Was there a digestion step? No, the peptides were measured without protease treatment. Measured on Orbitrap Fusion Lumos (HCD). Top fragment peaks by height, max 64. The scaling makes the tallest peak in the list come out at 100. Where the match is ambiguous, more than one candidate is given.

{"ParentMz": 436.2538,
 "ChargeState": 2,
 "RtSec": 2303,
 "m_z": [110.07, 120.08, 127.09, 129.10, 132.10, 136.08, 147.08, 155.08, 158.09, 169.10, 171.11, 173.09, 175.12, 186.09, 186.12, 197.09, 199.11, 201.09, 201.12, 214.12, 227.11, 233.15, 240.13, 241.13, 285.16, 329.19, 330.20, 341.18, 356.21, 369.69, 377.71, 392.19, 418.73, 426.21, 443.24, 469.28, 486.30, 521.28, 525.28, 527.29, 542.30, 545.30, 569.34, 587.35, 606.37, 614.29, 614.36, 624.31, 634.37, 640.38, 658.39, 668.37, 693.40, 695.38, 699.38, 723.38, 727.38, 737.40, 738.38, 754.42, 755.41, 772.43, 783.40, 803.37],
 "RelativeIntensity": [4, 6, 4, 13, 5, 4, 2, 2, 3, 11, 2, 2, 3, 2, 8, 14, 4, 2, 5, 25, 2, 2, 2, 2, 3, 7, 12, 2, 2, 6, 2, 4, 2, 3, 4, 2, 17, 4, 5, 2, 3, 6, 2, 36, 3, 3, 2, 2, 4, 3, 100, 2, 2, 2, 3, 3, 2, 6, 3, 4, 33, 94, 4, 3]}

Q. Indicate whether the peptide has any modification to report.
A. No, there is none to report.

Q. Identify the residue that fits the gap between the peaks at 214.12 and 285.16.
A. The spacing of 71.04 matches alanine (A), whose residue mass is 71.04.

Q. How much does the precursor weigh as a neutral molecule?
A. From (m/z − 1.00728) × 2 we get 870.493 Da.

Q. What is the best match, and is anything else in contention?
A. VNATRPTL
ID confidence: 99%
Runners-up: nothing close

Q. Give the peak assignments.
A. y1 132.10, internal AT-H2O 155.08, internal NA-CO 158.09, internal PT-CO 171.11, internal AT 173.09, internal NA 186.09, a2 186.12, b2-NH3 197.09, internal PT 199.11, b2 214.12, y2 233.15, b3 285.16, internal ATR 329.19, y3 330.20, y7-H2O^2+ 377.71, internal NATR 443.24, y4-NH3 469.28, y4 486.30, b5-NH3 525.28, b5 542.30, y5-H2O 569.34, y5 587.35, y6-H2O 640.38, y6 658.39, b7-NH3 723.38, y7-H2O 754.42, y7-NH3 755.41, y7 772.43

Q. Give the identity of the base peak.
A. At m/z 658.39: y6, corresponding to the last 6 residues (ATRPTL), charge 1+.